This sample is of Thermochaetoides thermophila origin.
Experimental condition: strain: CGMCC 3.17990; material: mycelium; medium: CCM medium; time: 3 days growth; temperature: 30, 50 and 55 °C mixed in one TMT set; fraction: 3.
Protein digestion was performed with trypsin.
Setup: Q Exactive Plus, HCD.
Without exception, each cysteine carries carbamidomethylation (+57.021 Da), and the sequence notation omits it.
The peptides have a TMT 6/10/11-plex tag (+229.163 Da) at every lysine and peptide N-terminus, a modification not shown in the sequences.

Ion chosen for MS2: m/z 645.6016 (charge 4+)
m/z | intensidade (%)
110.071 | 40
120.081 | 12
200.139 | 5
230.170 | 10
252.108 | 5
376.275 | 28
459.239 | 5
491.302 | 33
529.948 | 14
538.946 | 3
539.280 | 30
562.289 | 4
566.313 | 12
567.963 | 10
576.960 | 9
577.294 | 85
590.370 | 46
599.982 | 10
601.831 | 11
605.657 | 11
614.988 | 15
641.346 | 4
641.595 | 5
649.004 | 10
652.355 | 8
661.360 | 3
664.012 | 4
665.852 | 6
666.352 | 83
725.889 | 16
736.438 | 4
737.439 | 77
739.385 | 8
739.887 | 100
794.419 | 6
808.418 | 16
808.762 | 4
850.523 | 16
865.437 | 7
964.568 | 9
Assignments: {"376.275": "y(1) +K", "491.302": "y(2) +D", "590.370": "y(3) +V", "737.439": "y(4) +F", "850.523": "y(5) +I", "964.568": "y(6) +N", "459.239": "b(2) +ND", "566.313": "b(5)^2 +KWE", "601.831": "b(6)^2 +A", "666.352": "b(7)^2 +E", "739.887": "b(8)^2 +F", "808.418": "b(9)^2 +H", "539.280": "b(9)^3", "865.437": "b(10)^2 +N", "577.294": "b(10)^3", "614.988": "b(11)^3 +I", "664.012": "b(12)^3 +F", "641.346": "precursor-NH3^4", "252.108": "int. HN", "110.071": "imm(H)", "120.081": "imm(F)", "230.170": "intact tag", "641.595": "precursor-NH3^4 13C"}
Candidate: NDKWEAEFHNIFVDK
Match confidence: firm, 99%
PTMs: only the fixed ones
Intensity explained: 83%
Source protein: Protein kinase C-like (CTHT_0037100, G0S7P8)